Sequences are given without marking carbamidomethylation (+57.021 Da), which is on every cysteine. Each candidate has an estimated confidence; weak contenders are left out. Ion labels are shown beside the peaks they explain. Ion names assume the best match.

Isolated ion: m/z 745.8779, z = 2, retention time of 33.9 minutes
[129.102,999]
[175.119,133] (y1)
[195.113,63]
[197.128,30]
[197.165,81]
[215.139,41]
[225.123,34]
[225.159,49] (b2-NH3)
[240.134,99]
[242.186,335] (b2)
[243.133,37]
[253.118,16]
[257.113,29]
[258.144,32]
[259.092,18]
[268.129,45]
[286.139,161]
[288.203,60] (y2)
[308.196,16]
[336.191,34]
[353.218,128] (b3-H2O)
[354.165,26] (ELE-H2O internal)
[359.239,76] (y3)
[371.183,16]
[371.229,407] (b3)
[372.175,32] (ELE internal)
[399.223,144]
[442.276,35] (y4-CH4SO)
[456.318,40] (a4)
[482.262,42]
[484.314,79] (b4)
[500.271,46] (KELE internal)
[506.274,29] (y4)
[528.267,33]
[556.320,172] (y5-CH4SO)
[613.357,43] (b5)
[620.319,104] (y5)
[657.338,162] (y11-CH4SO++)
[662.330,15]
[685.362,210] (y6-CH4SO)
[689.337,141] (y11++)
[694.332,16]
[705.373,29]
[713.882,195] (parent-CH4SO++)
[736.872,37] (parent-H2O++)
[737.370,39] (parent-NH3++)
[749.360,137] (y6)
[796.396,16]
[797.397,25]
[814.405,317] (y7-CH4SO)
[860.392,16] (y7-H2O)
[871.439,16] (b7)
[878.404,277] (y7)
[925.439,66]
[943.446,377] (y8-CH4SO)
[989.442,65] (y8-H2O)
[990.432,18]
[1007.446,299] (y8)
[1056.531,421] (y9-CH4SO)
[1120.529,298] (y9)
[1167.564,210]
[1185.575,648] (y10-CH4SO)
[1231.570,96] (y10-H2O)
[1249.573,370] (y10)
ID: LKELEEENM(ox)ALR
Confidence in the match: firm, 99%
Molecular formula: C62H107N17O23S | Matched intensity: 71% | Taxon: Homo sapiens | Residues the ladder does not order: none

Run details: Organism of origin: Homo sapiens. The protease used was trypsin. MS/MS fragmentation: HCD.